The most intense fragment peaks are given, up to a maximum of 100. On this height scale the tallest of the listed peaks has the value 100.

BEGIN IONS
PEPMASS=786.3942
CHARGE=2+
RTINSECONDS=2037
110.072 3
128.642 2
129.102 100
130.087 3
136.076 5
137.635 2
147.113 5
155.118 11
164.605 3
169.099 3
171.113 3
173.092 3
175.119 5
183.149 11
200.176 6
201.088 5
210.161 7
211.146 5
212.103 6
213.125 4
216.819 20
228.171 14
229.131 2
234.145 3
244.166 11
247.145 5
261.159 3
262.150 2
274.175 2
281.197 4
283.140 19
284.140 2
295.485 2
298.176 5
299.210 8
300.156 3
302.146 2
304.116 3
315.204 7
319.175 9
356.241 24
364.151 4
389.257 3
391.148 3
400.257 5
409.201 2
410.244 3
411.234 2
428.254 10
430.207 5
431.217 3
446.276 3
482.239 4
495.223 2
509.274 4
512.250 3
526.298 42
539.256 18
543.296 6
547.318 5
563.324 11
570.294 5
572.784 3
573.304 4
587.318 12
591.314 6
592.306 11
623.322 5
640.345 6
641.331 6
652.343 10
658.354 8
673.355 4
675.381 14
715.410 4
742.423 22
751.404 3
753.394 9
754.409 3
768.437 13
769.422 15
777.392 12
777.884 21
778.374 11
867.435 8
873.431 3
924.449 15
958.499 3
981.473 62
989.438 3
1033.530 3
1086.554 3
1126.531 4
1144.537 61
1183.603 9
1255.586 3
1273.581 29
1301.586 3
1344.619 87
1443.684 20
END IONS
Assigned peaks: y1+ at 175.12 | y2+ at 262.15 | y3+ at 319.18 | y4+ at 482.24 | y5+ at 539.26 | y6+ at 652.34 | y7+ at 753.39 | y8+ at 867.44 | y9+ at 924.45 | y10+ at 981.47 | y11+ at 1144.54 | y12+ at 1273.58 | y13+ at 1344.62 | y14+ at 1443.68 | b2+ at 228.17 | b3+ at 299.21 | b4+ at 428.25 | b5+ at 591.31 | b10+ at 1033.53 | y3-NH3+ at 302.15 | y11-H2O+ at 1126.53 | y12-H2O+ at 1255.59 | b2-H2O+ at 210.16 | b2-NH3+ at 211.15 | b3-H2O+ at 281.20 | b4-H2O+ at 410.24 | b5-H2O+ at 573.30 | a2+ at 200.18 | a4+ at 400.26 | precursor-H2O++ at 777.39 | precursor-NH3++ at 777.88 | int. VA at 171.11 | int. AE-CO at 173.09 | int. AE at 201.09 | int. VAE at 300.16 | int. AEY at 364.15 | immonium Y at 136.08
Putative peptide: KVAEYGGNTLGYGSR
Confidence: 99%
Modified residues: none; Matched intensity: 48%; From protein: HECT domain E3 ubiquitin protein ligase 4 (Hectd4, E9Q2E4); Residues: 1123-1137; Observed mass: 1570.774 Da

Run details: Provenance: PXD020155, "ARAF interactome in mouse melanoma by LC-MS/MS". Sample origin: Mus musculus. The sample: strain: NRAS-mutated mouse melanoma cells; material: cultured melanoma cells; medium: HAM F-12 with 10% fetal bovine serum; extract: anti-ARAF immunoprecipitation, on-bead tryptic digest. Proteolysis was carried out with trypsin. The instrument was Q Exactive HF-X, and the fragmentation method was HCD.